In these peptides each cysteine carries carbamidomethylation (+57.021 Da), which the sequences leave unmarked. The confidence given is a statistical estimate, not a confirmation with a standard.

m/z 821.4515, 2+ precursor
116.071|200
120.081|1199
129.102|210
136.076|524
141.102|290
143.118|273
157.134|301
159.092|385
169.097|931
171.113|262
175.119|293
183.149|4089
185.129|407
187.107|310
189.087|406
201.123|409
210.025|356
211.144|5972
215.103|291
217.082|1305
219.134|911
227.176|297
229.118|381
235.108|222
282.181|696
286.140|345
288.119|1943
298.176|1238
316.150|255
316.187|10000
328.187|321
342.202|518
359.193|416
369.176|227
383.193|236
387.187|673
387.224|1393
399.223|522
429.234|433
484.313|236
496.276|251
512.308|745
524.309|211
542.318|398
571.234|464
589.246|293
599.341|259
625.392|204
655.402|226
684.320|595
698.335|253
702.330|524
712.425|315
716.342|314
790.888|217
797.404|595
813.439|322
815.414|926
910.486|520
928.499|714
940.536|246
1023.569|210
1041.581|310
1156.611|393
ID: SEAVSDLLLLDVAPLS, very high
Elemental formula: C73H124N16O26 | Monoisotopic mass: 1640.8873 Da | Matched intensity: 83% | Species: Porites lobata | Precursor neutral mass: 1640.888 Da | Order not shown by the fragments: S1-E2, S5-D6, L15-S16
Fragment assignments: 141.102 [internal AP-CO], 143.118 [internal AV-CO], 169.097 [internal AP], 171.113 [internal AV], 183.149 [internal PL-CO], 187.107 [internal VS], 189.087 [a2+], 201.123 [y2-H2O+], 211.144 [internal PL], 215.103 [internal DV], 217.082 [b2+], 219.134 [y2+], 227.176 [internal LL], 229.118 [internal DL], 282.181 [internal APL], 286.140 [internal DVA], 288.119 [b3+], 298.176 [y3-H2O+], 316.150 [internal SDL], 316.187 [y3+], 328.187 [internal LDV], 342.202 [internal DLL], 359.193 [a4+], 369.176 [b4-H2O+], 383.193 [internal DVAP], 387.187 [b4+], 387.224 [y4+], 399.223 [internal LDVA], 429.234 [internal SDLL], 571.234 [b6-H2O+], 589.246 [b6+], 684.320 [b7-H2O+], 702.330 [b7+], 797.404 [b8-H2O+], 815.414 [b8+], 910.486 [b9-H2O+], 928.499 [b9+], 1023.569 [b10-H2O+], 1041.581 [b10+], 1156.611 [b11+]

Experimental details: The biological source of the sample is Porites lobata. Sample details: material: coral fragment; extract: host S9 post-mitochondrial protein fraction, tryptic digest. Proteolysis: trypsin. MS instrument: Q Exactive | fragmentation: HCD.